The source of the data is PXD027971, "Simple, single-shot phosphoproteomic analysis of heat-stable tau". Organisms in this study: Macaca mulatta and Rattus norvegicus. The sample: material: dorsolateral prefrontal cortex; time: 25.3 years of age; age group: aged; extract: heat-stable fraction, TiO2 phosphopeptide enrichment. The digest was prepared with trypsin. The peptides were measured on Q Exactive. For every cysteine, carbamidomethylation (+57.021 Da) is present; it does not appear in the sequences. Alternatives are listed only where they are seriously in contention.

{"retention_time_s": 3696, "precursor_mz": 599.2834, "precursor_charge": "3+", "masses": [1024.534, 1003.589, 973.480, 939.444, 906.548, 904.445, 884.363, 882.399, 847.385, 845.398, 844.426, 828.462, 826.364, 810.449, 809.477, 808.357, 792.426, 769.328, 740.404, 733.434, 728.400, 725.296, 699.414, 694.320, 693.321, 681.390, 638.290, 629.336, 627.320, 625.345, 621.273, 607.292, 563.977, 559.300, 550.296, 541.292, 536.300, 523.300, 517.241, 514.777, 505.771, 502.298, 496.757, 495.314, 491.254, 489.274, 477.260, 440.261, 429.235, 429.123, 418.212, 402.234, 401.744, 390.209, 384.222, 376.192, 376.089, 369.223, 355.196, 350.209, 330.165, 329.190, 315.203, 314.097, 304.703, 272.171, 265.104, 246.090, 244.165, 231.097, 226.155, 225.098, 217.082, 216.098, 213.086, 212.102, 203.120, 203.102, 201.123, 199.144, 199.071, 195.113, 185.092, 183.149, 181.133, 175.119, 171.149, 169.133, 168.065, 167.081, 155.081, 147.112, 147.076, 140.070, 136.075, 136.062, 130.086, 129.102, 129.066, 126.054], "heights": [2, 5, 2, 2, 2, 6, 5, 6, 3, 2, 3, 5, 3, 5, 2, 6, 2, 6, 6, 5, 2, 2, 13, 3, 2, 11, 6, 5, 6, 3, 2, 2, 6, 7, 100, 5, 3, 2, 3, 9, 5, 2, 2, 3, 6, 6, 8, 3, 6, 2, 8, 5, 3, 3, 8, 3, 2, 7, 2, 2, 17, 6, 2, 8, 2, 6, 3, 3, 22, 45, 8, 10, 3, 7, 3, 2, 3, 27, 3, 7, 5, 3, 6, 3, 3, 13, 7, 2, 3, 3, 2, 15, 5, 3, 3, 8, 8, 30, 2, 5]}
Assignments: y1 +K at 147.112 | y2 +P at 244.165 | y4 +GT at 402.234 | y7^2+ +TPV at 350.209 | b2 +TE at 231.097 | b3 +V at 330.165 | b4 +V at 429.235 | y1-H2O at 129.102 | y1-NH3 at 130.086 | y2-H2O at 226.155 | y4-H2O at 384.222 | y7-H2O at 681.390 | y10-H3PO4 at 1024.534 | b2-H2O at 213.086 | a2 at 203.102 | internal TPVG at 355.196
Ranking:
- TEVVMNS(ph)QQTPVGTPK (more likely than not)
- TEVVMNSQQT(ph)PVGTPK (less likely)
The doubt is over which residue is modified.